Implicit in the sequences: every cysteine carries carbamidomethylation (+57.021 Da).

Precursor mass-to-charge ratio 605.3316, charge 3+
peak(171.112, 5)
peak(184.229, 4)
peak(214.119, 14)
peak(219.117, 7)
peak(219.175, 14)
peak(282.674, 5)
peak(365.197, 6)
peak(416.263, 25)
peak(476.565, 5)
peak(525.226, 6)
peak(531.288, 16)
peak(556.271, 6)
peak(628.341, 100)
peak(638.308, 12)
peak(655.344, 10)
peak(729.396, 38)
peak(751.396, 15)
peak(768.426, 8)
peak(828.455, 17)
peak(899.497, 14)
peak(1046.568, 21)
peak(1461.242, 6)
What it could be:
1. RSLSSPTVTLSAPLEGAK: 40%
Fragment assignments: 214.119: b4-NH3 2+, 365.197: b7 2+, 531.288: b5, 628.341: b6, 729.396: b7, 828.455: b8

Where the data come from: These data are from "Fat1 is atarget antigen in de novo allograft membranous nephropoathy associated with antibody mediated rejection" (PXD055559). The sample under study is from Homo sapiens. Sample conditions: material: kidney allograft glomeruli (laser-microdissected, FFPE). Proteins were digested with trypsin. Recorded on Q Exactive.